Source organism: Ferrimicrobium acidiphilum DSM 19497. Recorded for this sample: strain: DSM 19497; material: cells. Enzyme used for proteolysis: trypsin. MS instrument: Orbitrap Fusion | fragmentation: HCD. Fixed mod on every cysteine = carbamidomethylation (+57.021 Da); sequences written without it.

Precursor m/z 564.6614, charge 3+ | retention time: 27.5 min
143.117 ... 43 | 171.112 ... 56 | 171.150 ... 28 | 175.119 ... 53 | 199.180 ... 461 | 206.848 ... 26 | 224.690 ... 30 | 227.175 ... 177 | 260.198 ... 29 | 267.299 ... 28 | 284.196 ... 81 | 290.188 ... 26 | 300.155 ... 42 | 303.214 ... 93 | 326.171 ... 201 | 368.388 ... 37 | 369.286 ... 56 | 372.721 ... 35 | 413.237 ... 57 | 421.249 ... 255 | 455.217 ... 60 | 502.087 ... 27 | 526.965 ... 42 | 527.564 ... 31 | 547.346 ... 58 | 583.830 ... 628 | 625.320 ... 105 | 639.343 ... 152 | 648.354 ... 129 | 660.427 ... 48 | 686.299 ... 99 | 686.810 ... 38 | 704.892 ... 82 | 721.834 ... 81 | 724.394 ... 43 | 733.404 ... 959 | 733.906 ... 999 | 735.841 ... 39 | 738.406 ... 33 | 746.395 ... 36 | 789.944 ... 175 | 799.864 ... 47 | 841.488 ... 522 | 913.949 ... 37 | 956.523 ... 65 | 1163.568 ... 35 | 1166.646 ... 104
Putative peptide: LLGLEPIDPPKSEKR, 99%
PTMs: none
Molecular formula: C76H130N20O23
Precursor mass error: +0.4 ppm
Intensity explained: 84%
Bond coverage: 10 of 14
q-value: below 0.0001
From protein: Cytochrome c oxidase subunit 1 (ctaD2, A0A0D8FS82)
Location: 96-110
Organism: Ferrimicrobium acidiphilum
Peak assignments: 733.906 = y13^2 iso1 | 733.404 = y13^2 | 583.830 = y10^2 | 841.488 = y7 | 199.180 = a2 | 421.249 = y7^2 | 326.171 = int(PID) | 227.175 = b2 | 789.944 = y14^2 | 639.343 = y11-18^2 | 648.354 = y11^2 | 1166.646 = y10 | 303.214 = y2 | 704.892 = y12^2 | 284.196 = b3 | 956.523 = y8 | 413.237 = int(LGLE) | 171.112 = int(LG) | 175.119 = y1 | 143.117 = int(LG-28) | 724.394 = y13-18^2 | 300.155 = int(GLE) | 526.965 = y14^3 | 372.721 = y6^2